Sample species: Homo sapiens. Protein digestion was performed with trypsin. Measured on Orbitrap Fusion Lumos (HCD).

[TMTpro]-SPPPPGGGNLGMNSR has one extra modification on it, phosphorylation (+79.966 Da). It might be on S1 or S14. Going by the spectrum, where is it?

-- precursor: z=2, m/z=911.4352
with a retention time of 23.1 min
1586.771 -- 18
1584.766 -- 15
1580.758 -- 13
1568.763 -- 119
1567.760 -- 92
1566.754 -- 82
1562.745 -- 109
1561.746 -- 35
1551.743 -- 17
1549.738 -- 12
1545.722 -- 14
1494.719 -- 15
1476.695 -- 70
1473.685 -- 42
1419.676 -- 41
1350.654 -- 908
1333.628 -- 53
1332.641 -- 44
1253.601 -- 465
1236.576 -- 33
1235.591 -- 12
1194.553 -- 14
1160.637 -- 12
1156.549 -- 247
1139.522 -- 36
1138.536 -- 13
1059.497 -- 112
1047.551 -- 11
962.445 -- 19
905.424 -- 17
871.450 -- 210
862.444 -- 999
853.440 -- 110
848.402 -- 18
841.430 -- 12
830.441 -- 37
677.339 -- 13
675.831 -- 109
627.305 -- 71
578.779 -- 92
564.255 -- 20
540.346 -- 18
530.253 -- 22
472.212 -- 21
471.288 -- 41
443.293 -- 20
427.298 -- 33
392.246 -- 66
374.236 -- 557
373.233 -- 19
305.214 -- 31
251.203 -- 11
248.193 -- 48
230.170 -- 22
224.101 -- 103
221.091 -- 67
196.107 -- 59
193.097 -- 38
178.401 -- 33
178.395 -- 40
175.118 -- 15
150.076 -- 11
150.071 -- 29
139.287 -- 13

The modification lies on S1, hence [TMTpro]-S[Phospho]PPPPGGGNLGMNSR. Modification at S1 explains y12 at 1156.549, y13 at 1253.601 and y14 at 1350.654; modification at S14 does not.

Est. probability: 99%
Marked peaks:
175.118 y1
305.214 cleaved tag
471.288 b2-98
472.212 b1
530.253 y11^2+
564.255 y5
578.779 y12^2+
627.305 y13^2+
675.831 y14^2+
677.339 y6
848.402 y8
862.444 prec-98^2+
905.424 y9
962.445 y10
1047.551 b9-98
1059.497 y11
1138.536 y12-18
1139.522 y12-17
1156.549 y12
1160.637 b10-98
1235.591 y13-18
1236.576 y13-17
1253.601 y13
1332.641 y14-18
1333.628 y14-17
1350.654 y14